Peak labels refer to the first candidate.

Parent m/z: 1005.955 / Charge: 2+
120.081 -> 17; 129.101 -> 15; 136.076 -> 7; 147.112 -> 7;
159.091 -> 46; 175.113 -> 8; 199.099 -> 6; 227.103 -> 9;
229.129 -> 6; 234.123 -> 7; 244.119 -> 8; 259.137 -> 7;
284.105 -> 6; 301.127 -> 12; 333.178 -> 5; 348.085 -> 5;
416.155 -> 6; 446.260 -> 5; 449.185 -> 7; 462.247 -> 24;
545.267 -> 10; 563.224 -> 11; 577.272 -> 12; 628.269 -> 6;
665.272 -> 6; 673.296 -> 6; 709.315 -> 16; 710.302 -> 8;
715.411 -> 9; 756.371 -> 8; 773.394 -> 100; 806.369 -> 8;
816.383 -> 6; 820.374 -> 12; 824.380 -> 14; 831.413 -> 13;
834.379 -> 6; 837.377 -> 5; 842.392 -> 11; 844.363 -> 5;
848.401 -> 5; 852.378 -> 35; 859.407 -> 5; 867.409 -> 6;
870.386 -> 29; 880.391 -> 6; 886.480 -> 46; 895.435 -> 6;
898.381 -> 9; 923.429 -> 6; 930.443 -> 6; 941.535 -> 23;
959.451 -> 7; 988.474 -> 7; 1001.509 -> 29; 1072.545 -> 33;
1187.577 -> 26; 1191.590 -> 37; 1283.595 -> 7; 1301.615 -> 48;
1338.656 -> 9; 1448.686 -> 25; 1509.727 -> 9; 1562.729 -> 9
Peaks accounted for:
773.39,y6
1301.62,y11
159.09,imm(W)
886.48,y7
1072.55,y9
1001.51,y8
1187.58,y10
1448.69,y12
462.25,y3
120.08,imm(F)
577.27,y4
563.22,b4
1562.73,y13
710.30,b5
756.37,y6-NH3
1283.60,y11-H2O
449.19,b3
416.16,int. DWN
Candidate sequences: {"FDWNFNDADLPVDTWR": "very strong"}
Backbone bonds with an ion: 10 of 15; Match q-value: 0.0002; Residues the ladder does not order: F1-W3, P11-V12, T14-R16

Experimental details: Proteins were cut into peptides with trypsin.